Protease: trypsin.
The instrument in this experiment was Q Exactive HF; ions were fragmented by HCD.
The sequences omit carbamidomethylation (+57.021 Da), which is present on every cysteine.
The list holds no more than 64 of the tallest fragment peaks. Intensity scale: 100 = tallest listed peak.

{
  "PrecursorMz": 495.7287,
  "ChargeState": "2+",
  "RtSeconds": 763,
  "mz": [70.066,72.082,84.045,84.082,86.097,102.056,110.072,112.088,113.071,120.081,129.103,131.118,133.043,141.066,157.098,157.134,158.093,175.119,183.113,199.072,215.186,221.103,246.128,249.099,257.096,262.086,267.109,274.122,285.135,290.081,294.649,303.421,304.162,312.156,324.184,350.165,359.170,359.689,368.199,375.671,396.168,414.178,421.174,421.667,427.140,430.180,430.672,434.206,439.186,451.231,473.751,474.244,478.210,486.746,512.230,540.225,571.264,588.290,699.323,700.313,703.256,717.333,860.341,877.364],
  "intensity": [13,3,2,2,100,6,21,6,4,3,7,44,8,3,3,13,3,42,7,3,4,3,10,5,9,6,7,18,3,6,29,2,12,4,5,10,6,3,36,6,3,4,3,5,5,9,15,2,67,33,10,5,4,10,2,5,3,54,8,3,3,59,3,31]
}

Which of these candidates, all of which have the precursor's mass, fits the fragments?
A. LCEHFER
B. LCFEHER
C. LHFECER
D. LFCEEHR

A fits best. Matched ions (b and y): 11 for A, 7 for B, 4 for C and 3 for D.

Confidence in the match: secure
Peak labels: 86.097 imm. L/I; 439.186 y6(2+); 717.333 y5; 588.290 y4; 175.119 y1; 451.231 y3; 877.364 y6; 294.649 y4(2+); 110.072 imm. H; 274.122 b2; 430.672 y6-17(2+); 304.162 y2; 350.165 y5-18(2+); 246.128 a2; 430.180 y6-18(2+); 699.323 y5-18; 133.043 imm. C(cam); 267.109 internal-EH; 112.088 imm. R-17; 262.086 internal-CE-28; 102.056 imm. E; 359.170 y5(2+); 290.081 internal-CE; 427.140 internal-CEH; 249.099 internal-EH-18; 540.225 b4; 414.178 internal-EHF; 571.264 y4-17; 396.168 internal-EHF-18; 285.135 internal-HF; 700.313 y5-17; 860.341 y6-17; 158.093 y1-17; 120.081 imm. F; 434.206 y3-17; 512.230 a4; 84.045 imm. E-18